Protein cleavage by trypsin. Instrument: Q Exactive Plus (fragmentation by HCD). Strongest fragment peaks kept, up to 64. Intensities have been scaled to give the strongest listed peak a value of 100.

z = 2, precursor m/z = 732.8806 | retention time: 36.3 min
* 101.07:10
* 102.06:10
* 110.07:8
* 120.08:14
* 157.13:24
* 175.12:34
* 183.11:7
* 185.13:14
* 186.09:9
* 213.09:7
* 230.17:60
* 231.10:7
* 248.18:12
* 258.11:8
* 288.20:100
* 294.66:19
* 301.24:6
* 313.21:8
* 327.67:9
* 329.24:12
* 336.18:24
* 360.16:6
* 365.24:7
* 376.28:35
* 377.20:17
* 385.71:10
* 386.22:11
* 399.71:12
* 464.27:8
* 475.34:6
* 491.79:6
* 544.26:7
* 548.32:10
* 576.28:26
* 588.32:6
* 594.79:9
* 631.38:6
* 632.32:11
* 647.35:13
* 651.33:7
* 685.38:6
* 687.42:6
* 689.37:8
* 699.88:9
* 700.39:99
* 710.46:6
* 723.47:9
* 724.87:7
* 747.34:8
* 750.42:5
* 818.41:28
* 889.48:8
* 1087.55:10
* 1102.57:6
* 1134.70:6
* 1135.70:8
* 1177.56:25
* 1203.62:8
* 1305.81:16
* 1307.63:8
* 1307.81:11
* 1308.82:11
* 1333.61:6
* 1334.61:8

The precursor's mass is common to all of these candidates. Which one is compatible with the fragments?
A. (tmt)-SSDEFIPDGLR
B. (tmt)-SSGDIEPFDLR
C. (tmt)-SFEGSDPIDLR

B, which is (tmt)-SSGDIEPFDLR.

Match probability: 99%
Assignments:
- y2, 288.20
- whole tag, 230.17
- y1, 175.12
- b6, 818.41
- b4, 576.28
- b9, 1177.56
- imm F, 120.08
- y5, 647.35
- imm E, 102.06
- y7, 889.48
- b5, 689.37
- int PFD, 360.16